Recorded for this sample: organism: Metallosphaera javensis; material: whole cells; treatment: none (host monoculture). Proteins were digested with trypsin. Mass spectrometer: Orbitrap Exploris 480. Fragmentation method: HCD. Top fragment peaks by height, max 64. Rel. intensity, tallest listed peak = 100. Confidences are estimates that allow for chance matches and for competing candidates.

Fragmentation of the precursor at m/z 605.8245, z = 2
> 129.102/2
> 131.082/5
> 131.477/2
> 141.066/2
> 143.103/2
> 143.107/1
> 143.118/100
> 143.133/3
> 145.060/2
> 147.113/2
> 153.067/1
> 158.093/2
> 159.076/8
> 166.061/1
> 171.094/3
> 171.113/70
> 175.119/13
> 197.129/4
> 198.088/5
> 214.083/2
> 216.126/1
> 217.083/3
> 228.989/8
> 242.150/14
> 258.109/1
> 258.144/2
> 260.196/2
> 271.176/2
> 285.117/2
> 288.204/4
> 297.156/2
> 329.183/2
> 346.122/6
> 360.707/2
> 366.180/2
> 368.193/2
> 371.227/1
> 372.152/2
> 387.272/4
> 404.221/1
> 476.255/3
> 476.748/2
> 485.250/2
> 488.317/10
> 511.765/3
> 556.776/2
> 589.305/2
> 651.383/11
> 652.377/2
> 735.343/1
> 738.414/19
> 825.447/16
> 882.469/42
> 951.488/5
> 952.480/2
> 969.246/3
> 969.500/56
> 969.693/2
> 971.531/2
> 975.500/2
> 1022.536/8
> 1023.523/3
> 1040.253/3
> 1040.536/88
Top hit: AVASGSSYTVIR - firm, 99%
PTMs: none | Chemical formula: C52H87N15O18 | Bonds covered: 10 of 11 | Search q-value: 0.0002 | Measured neutral mass: 1209.634 Da
Assignments:
int AS-CO: 131.082
int AS-H2O: 141.066
a2: 143.118
int SG: 145.060
y1-NH3: 158.093
int AS: 159.076
b2: 171.113
y1: 175.119
b3: 242.150
int VAS: 258.144
y2-NH3: 271.176
y2: 288.204
b4: 329.183
y6-H2O++: 360.707
b5-H2O: 368.193
y3: 387.272
y7-H2O++: 404.221
y9++: 485.250
y4: 488.317
y10-H2O++: 511.765
y5: 651.383
y6: 738.414
y7: 825.447
y8: 882.469
y9-H2O: 951.488
y9-NH3: 952.480
y9: 969.500
y10-H2O: 1022.536
y10: 1040.536